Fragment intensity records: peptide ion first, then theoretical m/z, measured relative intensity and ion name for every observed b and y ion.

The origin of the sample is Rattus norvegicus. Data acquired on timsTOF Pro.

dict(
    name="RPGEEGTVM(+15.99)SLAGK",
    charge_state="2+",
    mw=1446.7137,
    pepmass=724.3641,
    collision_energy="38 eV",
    mz_values=np.array([254.161, 275.171, 388.255, 569.268, 622.323, 626.289, 727.337, 822.439, 826.405, 879.460, 973.441, 1008.503, 1060.473, 1173.557, 1194.567, 1244.594, 1301.615]),
    intensity_values=np.array([66, 65, 51, 58, 50, 63, 34, 22, 100, 42, 46, 25, 54, 17, 19, 26, 27]),
    annotation=["b2", "y3", "y4", "b5", "y6", "b6", "b7", "y8", "b8", "y9", "b9", "y10", "b10", "b11", "y12", "b12", "b13"]
)

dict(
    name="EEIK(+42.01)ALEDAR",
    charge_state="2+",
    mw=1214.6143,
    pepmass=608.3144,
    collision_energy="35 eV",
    mz_values=np.array([259.092, 372.177, 542.282, 603.310, 613.319, 674.347, 844.452, 957.536, 1086.579]),
    intensity_values=np.array([80, 67, 33, 91, 32, 90, 100, 34, 32]),
    annotation=["b2", "b3", "b4", "y5", "b5", "y6", "y7", "y8", "y9"]
)

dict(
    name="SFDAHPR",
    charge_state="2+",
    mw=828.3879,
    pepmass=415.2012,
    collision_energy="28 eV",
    mz_values=np.array([235.108, 272.172, 409.231, 421.172, 480.268, 558.231, 595.295, 742.363]),
    intensity_values=np.array([26, 18, 27, 15, 43, 18, 100, 31]),
    annotation=["b2", "y2", "y3", "b4", "y4", "b5", "y5", "y6"]
)

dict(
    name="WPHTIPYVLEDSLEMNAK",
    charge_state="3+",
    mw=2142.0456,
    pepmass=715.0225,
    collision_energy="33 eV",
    mz_values=np.array([353.184, 448.227, 463.233, 497.761, 518.734, 554.303, 592.276, 635.330, 676.338, 705.360, 719.854, 732.383, 754.869, 792.392, 895.446, 906.437, 907.419, 994.515, 1036.462, 1107.599, 1149.546]),
    intensity_values=np.array([60, 74, 29, 58, 37, 60, 55, 59, 35, 35, 37, 14, 47, 45, 30, 100, 57, 37, 52, 15, 18]),
    annotation=["y6(2+)", "b7(2+)", "y4", "b8(2+)", "y9(2+)", "b9(2+)", "y5", "b5", "b11(2+)", "y6", "b12(2+)", "b6", "y13(2+)", "y7", "b7", "b15(2+)", "y8", "b8", "y9", "b9", "y10"]
)

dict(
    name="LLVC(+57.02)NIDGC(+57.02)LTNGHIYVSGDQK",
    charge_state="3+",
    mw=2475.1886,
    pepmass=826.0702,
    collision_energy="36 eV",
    mz_values=np.array([227.175, 275.171, 600.317, 824.891, 828.428, 909.468, 938.947, 1075.983, 1103.548, 1125.518]),
    intensity_values=np.array([100, 62, 67, 64, 75, 72, 67, 19, 10, 65]),
    annotation=["b2", "y2", "b5", "y15(2+)", "b7", "y8", "y17(2+)", "y19(2+)", "y10", "y20(2+)"]
)

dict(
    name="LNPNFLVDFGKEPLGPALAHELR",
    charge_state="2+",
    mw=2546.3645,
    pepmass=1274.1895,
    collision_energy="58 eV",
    mz_values=np.array([586.298, 625.342, 699.382, 906.516, 913.478, 1173.674]),
    intensity_values=np.array([82, 67, 100, 16, 69, 57]),
    annotation=["b5", "y5", "b6", "y8", "b8", "y11"]
)

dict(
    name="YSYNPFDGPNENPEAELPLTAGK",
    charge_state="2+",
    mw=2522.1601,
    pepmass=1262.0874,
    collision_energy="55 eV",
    mz_values=np.array([251.103, 376.219, 586.356, 699.440, 828.483]),
    intensity_values=np.array([62, 78, 100, 34, 29]),
    annotation=["b2", "y4", "y6", "y7", "y8"]
)

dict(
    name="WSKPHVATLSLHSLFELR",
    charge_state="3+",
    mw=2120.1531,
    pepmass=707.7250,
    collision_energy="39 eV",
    mz_values=np.array([274.119, 288.203, 402.214, 403.719, 417.246, 451.248, 454.243, 499.266, 507.790, 510.785, 551.306, 554.301, 564.314, 607.848, 610.843, 636.325, 658.372, 677.398, 679.372, 693.891, 722.888, 735.394, 743.425, 764.430, 779.430, 806.431, 811.954, 860.481, 901.489, 907.478, 917.486, 924.528, 968.044, 974.028, 1014.573, 1020.562, 1101.605, 1107.595, 1214.689, 1220.679, 1315.737, 1386.774, 1485.842]),
    intensity_values=np.array([14, 32, 13, 24, 12, 30, 27, 13, 36, 23, 60, 22, 7, 21, 25, 10, 21, 38, 32, 25, 19, 26, 13, 100, 21, 15, 27, 91, 83, 13, 20, 13, 38, 12, 13, 11, 11, 12, 19, 13, 11, 9, 13]),
    annotation=["b2", "y2", "b3", "b7(2+)", "y3", "y7(2+)", "b8(2+)", "b4", "y8(2+)", "b9(2+)", "y9(2+)", "b10(2+)", "y4", "y10(2+)", "b11(2+)", "b5", "y11(2+)", "y5", "b12(2+)", "y12(2+)", "b13(2+)", "b6", "y13(2+)", "y6", "b14(2+)", "b7", "y14(2+)", "y15(2+)", "y7", "b8", "b16(2+)", "y16(2+)", "y17(2+)", "b17(2+)", "y8", "b9", "y9", "b10", "y10", "b11", "y11", "y12", "y13"]
)

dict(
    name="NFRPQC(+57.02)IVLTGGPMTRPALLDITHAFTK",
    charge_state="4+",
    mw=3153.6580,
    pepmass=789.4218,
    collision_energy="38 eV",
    mz_values=np.array([262.119, 395.229, 402.185, 418.220, 458.727, 466.266, 508.261, 515.273, 564.803, 603.325, 615.327, 615.348, 643.331, 643.837, 704.373, 741.925, 792.449, 803.362, 817.457, 906.495, 916.446, 932.484, 935.006, 963.495, 963.517, 999.014, 1014.041, 1015.514, 1045.568, 1070.583, 1120.117, 1128.598, 1169.612, 1229.646, 1229.689, 1276.677]),
    intensity_values=np.array([15, 17, 39, 25, 20, 20, 52, 26, 48, 14, 54, 18, 16, 13, 20, 22, 27, 33, 14, 19, 42, 9, 15, 16, 100, 13, 57, 28, 5, 47, 32, 17, 15, 7, 7, 14]),
    annotation=["b2", "y3", "b6(2+)", "b3", "b7(2+)", "y4", "b8(2+)", "b4", "b9(2+)", "y5", "b10(2+)", "y11(2+)", "b5", "b11(2+)", "y6", "y13(2+)", "y14(2+)", "b6", "y7", "y16(2+)", "b7", "y8", "y17(2+)", "b17(2+)", "y18(2+)", "b18(2+)", "y19(2+)", "b8", "y9", "y20(2+)", "y21(2+)", "b9", "b21(2+)", "b10", "y11", "b23(2+)"]
)

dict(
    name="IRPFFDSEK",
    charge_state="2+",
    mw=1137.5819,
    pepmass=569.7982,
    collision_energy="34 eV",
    mz_values=np.array([270.192, 276.155, 363.187, 478.214, 514.314, 661.382, 776.409, 863.441, 869.404, 992.484]),
    intensity_values=np.array([57, 51, 100, 29, 50, 20, 61, 56, 50, 56]),
    annotation=["b2", "y2", "y3", "y4", "b4", "b5", "b6", "b7", "y7", "b8"]
)

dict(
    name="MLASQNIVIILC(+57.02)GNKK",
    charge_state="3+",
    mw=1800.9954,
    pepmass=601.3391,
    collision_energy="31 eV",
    mz_values=np.array([245.132, 403.201, 446.272, 531.260, 606.303, 645.302, 700.408, 719.387, 743.924, 758.387, 779.443, 832.471, 835.985, 857.455, 945.555, 970.539, 1044.623, 1157.708, 1271.750]),
    intensity_values=np.array([53, 45, 68, 50, 79, 50, 76, 83, 100, 46, 58, 53, 57, 83, 68, 41, 49, 75, 50]),
    annotation=["b2", "b4", "y4", "b5", "y5", "b6", "y12(2+)", "y6", "y13(2+)", "b7", "y14(2+)", "y7", "y15(2+)", "b8", "y8", "b9", "y9", "y10", "y11"]
)

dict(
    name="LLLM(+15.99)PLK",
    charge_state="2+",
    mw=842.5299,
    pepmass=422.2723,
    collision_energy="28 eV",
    mz_values=np.array([260.197, 340.259, 357.250, 487.295, 504.285, 617.369, 730.453]),
    intensity_values=np.array([21, 26, 89, 29, 47, 100, 46]),
    annotation=["y2", "b3", "y3", "b4", "y4", "y5", "y6"]
)